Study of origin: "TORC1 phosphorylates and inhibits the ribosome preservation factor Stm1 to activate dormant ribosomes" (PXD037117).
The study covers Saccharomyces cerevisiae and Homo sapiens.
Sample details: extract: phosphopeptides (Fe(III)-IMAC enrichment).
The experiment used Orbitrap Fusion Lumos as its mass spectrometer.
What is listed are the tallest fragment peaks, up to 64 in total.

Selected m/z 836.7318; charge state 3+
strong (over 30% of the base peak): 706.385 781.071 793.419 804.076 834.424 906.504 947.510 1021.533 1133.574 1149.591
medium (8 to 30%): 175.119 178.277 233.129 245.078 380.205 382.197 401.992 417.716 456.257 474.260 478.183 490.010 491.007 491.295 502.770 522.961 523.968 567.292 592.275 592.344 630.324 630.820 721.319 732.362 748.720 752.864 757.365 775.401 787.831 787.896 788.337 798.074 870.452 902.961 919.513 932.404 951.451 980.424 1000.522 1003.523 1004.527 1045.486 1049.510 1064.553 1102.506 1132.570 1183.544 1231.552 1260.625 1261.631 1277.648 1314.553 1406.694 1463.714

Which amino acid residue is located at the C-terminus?
Arginine, symbol R.

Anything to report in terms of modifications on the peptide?
Yes, namely phosphorylation on S1.

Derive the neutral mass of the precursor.
Applying (m/z − 1.00728) × 3 yields 2507.174 Da.

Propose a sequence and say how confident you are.
S(ph)PGRPTQGALGEQQDLSNTTSKR
How sure: confident
Other possibilities: none close

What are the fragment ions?
175.12 is y1, 380.21 is b4-H3PO4, 382.20 is b8-H3PO4(2+), 417.72 is b9-H3PO4(2+), 478.18 is b4, 491.30 is y4, 502.77 is b11-H3PO4(2+), 567.29 is b12-H3PO4(2+), 592.34 is y5, 630.32 is y11-H2O(2+), 630.82 is y11-NH3(2+), 706.39 is y6, 732.36 is y13(2+), 748.72 is y21(3+), 752.86 is b15-H3PO4(2+), 781.07 is y22(3+), 793.42 is y7, 804.08 is precursor-H3PO4(3+), 834.42 is b9-H3PO4, 906.50 is y8, 932.40 is b9, 947.51 is b10-H3PO4, 1003.52 is y9-H2O, 1004.53 is b11-H3PO4, 1021.53 is y9, 1045.49 is b10, 1102.51 is b11, 1132.57 is y10-NH3, 1133.57 is b12-H3PO4, 1149.59 is y10, 1231.55 is b12, 1260.63 is y11-NH3, 1261.63 is b13-H3PO4, 1277.65 is y11, 1406.69 is y12, 1463.71 is y13